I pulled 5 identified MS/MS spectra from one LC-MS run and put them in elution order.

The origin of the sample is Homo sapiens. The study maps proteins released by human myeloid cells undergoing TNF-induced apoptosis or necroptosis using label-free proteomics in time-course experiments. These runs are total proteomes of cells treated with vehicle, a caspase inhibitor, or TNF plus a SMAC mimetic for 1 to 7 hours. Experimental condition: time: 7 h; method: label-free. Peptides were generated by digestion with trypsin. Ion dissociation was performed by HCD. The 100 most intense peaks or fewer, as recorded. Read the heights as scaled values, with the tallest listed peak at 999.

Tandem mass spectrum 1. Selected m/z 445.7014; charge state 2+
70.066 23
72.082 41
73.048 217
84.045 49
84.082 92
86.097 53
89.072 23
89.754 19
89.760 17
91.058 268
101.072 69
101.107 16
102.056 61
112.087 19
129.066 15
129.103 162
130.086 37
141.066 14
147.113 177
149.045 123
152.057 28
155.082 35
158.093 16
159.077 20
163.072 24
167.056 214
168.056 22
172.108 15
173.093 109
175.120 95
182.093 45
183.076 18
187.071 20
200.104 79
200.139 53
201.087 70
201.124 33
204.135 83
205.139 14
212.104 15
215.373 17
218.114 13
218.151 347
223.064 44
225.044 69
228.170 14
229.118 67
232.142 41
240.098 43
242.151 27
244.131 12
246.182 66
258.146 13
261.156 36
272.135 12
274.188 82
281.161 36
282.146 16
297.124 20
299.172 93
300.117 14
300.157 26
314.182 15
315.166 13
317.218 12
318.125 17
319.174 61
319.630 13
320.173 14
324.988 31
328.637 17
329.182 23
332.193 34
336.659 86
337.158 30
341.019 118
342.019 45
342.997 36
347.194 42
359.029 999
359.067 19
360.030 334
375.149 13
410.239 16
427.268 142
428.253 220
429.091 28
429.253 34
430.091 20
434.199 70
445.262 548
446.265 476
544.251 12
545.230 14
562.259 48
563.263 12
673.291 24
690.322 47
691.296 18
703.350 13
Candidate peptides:
- AEQQDSGR (0.90)
Bonds covered: 6 of 7
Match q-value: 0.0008
Neutral mass: 889.388 Da
Peak labels: 175.12: y(1), 232.14: y(2), 319.17: y(3), 434.20: y(4), 562.26: y(5), 690.32: y(6), 201.09: b(2), 158.09: y(1)-NH3, 544.25: y(5)-H2O, 545.23: y(5)-NH3, 673.29: y(6)-NH3, 336.66: y(6)-H2O^2, 183.08: b(2)-H2O, 173.09: a(2), 84.05: Imm-E-H2O, 101.07: Imm-Q, 102.06: Imm-E, 112.09: Imm-R-NH3, 337.16: y(6)-H2O^2 iso1, 563.26: y(5) iso1

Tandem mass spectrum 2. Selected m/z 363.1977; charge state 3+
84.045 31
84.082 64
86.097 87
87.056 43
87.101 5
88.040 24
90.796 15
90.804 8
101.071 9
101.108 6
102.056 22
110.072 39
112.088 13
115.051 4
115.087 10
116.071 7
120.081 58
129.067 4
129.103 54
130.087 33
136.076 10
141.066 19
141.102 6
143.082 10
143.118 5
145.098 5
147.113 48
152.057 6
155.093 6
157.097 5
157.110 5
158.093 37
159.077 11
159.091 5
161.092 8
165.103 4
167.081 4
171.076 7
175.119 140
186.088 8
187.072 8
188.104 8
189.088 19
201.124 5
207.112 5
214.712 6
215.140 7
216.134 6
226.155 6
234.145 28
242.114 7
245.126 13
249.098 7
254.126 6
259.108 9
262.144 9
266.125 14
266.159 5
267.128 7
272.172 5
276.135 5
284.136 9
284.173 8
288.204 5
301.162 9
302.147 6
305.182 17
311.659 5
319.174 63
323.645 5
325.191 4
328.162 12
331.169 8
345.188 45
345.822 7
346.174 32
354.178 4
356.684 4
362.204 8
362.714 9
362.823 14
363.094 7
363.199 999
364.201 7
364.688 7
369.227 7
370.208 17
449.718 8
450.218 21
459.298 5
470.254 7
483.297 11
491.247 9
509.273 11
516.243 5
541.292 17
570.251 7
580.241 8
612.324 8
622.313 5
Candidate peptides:
- KPSGLNGEASK (0.99)
Bonds covered: 8 of 10
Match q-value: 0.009
Neutral mass: 1086.571 Da
Peak labels: 147.11: y(1), 234.15: y(2), 305.18: y(3), 491.25: y(5), 226.16: b(2), 157.10: b(3)^2, 370.21: b(4), 483.30: b(5), 129.10: y(1)-H2O, 130.09: y(1)-NH3, 216.13: y(2)-H2O, 319.17: b(7)-NH3^2, 101.11: a(1), 363.20: precursor^3, 242.11: internal PSG, 84.05: Imm-E-H2O, 84.08: Imm-K-NH3, 86.10: Imm-L/I, 87.06: Imm-N, 102.06: Imm-E, 87.10: Imm-L/I iso1

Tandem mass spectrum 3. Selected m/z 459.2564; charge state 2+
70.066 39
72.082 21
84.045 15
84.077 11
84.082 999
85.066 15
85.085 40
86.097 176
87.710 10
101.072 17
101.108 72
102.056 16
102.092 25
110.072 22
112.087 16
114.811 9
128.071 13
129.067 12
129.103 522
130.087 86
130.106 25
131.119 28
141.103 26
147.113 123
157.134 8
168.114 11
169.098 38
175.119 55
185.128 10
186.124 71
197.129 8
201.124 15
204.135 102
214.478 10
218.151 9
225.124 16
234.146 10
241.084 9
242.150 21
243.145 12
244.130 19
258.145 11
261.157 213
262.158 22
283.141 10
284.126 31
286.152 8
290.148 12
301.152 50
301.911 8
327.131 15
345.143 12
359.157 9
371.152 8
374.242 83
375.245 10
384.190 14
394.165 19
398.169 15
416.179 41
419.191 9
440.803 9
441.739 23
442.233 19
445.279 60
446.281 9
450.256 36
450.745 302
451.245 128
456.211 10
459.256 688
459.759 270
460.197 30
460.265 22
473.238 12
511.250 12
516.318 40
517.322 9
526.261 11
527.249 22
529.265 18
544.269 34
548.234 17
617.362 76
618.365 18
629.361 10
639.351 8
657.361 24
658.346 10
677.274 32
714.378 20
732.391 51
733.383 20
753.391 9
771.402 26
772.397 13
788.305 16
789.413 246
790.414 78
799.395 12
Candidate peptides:
- KGDTAALGGK (0.99)
Bonds covered: 9 of 9
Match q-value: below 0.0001
Neutral mass: 916.498 Da
Peak labels: 147.11: y(1), 204.14: y(2), 261.16: y(3), 374.24: y(4), 445.28: y(5), 516.32: y(6), 617.36: y(7), 732.39: y(8), 789.41: y(9), 186.12: b(2), 301.15: b(3), 473.24: b(5), 544.27: b(6), 657.36: b(7), 714.38: b(8), 771.40: b(9), 129.10: y(1)-H2O, 130.09: y(1)-NH3, 243.15: y(3)-H2O, 244.13: y(3)-NH3, 168.11: b(2)-H2O, 169.10: b(2)-NH3, 283.14: b(3)-H2O, 284.13: b(3)-NH3, 384.19: b(4)-H2O, 456.21: b(5)-NH3, 526.26: b(6)-H2O, 527.25: b(6)-NH3, 639.35: b(7)-H2O, 753.39: b(9)-H2O, 101.11: a(1), 629.36: a(7), 450.26: precursor-H2O^2, 450.75: precursor-NH3^2, 459.26: precursor^2, 157.13: internal AL-CO, 185.13: internal AL, 242.15: internal ALG, 345.14: internal GDTA, 359.16: internal DTAA, 84.08: Imm-K-NH3, 86.10: Imm-L/I, 85.09: Imm-K-NH3 iso1, 130.11: y(1)-H2O iso1, 262.16: y(3) iso1, 375.25: y(4) iso1, 446.28: y(5) iso1, 451.25: precursor-NH3^2 iso1, 459.76: precursor^2 iso1, 460.27: precursor^2 iso2, 517.32: y(6) iso1, 618.37: y(7) iso1, 790.41: y(9) iso1

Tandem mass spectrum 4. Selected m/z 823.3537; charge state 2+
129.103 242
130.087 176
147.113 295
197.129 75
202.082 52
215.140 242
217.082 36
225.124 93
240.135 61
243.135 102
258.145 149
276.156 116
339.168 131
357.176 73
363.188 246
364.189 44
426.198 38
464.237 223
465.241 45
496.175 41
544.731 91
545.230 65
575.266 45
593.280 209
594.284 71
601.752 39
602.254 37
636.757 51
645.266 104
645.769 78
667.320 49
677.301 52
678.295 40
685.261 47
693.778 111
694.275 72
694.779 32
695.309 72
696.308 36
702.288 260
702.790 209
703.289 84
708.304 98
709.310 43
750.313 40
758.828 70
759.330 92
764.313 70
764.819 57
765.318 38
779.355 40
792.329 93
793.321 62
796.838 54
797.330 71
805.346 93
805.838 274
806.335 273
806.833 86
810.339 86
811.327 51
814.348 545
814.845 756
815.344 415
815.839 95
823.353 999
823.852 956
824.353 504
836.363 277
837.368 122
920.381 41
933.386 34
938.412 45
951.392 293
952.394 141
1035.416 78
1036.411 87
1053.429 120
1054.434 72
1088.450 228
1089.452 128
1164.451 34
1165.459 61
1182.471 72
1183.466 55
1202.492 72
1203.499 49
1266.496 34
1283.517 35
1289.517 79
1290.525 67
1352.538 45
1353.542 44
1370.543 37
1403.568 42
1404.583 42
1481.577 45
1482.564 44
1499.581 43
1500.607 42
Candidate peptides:
- ELNSNHDGADETSEK (0.99)
Bonds covered: 13 of 14
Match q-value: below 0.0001
Neutral mass: 1644.693 Da
Peak labels: 147.11: y(1), 276.16: y(2), 363.19: y(3), 464.24: y(4), 593.28: y(5), 708.30: y(6), 836.36: y(8), 951.39: y(9), 1088.45: y(10), 544.73: y(10)^2, 1202.49: y(11), 601.75: y(11)^2, 1289.52: y(12), 645.27: y(12)^2, 1403.57: y(13), 702.29: y(13)^2, 758.83: y(14)^2, 243.14: b(2), 357.18: b(3), 695.31: b(6), 810.34: b(7), 1053.43: b(10), 1182.47: b(11), 1283.52: b(12), 1370.54: b(13), 1499.58: b(14), 129.10: y(1)-H2O, 130.09: y(1)-NH3, 258.15: y(2)-H2O, 575.27: y(5)-H2O, 933.39: y(9)-H2O, 636.76: y(12)-NH3^2, 693.78: y(13)-NH3^2, 750.31: y(14)-NH3^2, 225.12: b(2)-H2O, 339.17: b(3)-H2O, 426.20: b(4)-H2O, 677.30: b(6)-H2O, 678.30: b(6)-NH3, 792.33: b(7)-H2O, 793.32: b(7)-NH3, 920.38: b(9)-H2O, 1035.42: b(10)-H2O, 1036.41: b(10)-NH3, 1164.45: b(11)-H2O, 1266.50: b(12)-NH3, 1352.54: b(13)-H2O, 1481.58: b(14)-H2O, 215.14: a(2), 667.32: a(6), 814.35: precursor-H2O^2, 814.85: precursor-NH3^2, 823.35: precursor^2, 202.08: internal NS, 217.08: internal SE, 364.19: y(3) iso1, 465.24: y(4) iso1, 545.23: y(10)^2 iso1, 594.28: y(5) iso1, 602.25: y(11)^2 iso1, 645.77: y(12)^2 iso1, 694.28: y(13)-NH3^2 iso1, 694.78: y(13)-NH3^2 iso2, 696.31: b(6) iso1, 702.79: y(13)^2 iso1, 703.29: y(13)^2 iso2, 709.31: y(6) iso1, 759.33: y(14)^2 iso1, 815.34: precursor-NH3^2 iso1, 815.84: precursor-NH3^2 iso2, 823.85: precursor^2 iso1, 824.35: precursor^2 iso2, 837.37: y(8) iso1, 952.39: y(9) iso1, 1054.43: b(10) iso1, 1089.45: y(10) iso1, 1183.47: b(11) iso1, 1203.50: y(11) iso1, 1290.53: y(12) iso1, 1353.54: b(13)-H2O iso1, 1404.58: y(13) iso1

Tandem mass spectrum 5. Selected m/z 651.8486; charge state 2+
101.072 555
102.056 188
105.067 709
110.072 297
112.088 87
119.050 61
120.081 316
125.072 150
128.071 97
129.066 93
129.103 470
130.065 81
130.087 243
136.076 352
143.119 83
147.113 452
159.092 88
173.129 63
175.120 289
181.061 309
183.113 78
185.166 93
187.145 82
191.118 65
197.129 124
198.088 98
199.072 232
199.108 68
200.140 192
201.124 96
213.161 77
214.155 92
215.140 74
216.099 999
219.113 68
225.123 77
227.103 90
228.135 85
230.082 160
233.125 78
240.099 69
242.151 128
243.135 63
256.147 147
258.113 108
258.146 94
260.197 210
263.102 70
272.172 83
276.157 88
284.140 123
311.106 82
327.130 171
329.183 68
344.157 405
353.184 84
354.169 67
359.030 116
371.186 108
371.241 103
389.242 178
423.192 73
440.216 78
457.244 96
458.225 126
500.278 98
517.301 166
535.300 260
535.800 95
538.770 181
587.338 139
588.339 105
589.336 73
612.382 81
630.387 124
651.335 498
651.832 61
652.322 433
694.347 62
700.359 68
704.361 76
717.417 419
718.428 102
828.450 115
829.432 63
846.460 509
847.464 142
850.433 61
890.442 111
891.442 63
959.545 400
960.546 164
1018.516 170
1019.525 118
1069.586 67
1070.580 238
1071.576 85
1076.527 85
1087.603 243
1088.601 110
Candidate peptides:
- SQQLESLQEIK (0.99)
Bonds covered: 9 of 10
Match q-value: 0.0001
Neutral mass: 1301.683 Da
Peak labels: 147.11: y(1), 260.20: y(2), 389.24: y(3), 517.30: y(4), 630.39: y(5), 717.42: y(6), 846.46: y(7), 959.55: y(8), 1087.60: y(9), 216.10: b(2), 344.16: b(3), 457.24: b(4), 129.10: y(1)-H2O, 130.09: y(1)-NH3, 500.28: y(4)-NH3, 828.45: y(7)-H2O, 829.43: y(7)-NH3, 1069.59: y(9)-H2O, 1070.58: y(9)-NH3, 535.30: y(9)-H2O^2, 198.09: b(2)-H2O, 199.07: b(2)-NH3, 327.13: b(3)-NH3, 440.22: b(4)-NH3, 329.18: internal SLQ, 458.23: internal QLES, 101.07: Imm-Q, 102.06: Imm-E, 535.80: y(9)-H2O^2 iso1, 847.46: y(7) iso1, 960.55: y(8) iso1, 1071.58: y(9)-NH3 iso1, 1088.60: y(9) iso1